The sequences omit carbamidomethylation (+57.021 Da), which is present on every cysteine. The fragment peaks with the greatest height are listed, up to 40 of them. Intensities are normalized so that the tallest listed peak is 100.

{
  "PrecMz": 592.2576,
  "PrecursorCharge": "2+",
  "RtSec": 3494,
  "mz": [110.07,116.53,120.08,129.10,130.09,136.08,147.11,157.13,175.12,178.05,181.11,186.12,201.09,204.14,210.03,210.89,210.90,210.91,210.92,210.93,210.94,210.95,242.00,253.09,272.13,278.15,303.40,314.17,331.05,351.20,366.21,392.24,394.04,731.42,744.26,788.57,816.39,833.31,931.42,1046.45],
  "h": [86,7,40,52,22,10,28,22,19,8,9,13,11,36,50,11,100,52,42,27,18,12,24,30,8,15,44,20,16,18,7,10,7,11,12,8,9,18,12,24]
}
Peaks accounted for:
110.07: Imm-H
129.10: y1-18
120.08: Imm-F
204.14: y2
253.09: b2
147.11: y1
1046.45: y10
130.09: y1-17
351.20: y3
833.31: b8
186.12: y2-18
744.26: b7-18
931.42: y9
136.08: Imm-Y
816.39: y8
Candidate: HDDGSYSAFGK (99%)
Monoisotopic mass: 1182.4942 Da
Mass error: +5.5 ppm
Bonds covered: 6 of 10
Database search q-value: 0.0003

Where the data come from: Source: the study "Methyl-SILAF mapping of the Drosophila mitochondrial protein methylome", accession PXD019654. The sample derives from Drosophila melanogaster. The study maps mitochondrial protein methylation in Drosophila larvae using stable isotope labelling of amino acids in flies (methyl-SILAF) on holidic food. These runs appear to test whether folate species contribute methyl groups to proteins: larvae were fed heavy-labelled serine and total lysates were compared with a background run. Cleavage enzyme: trypsin. For these spectra the fragmentation method was HCD.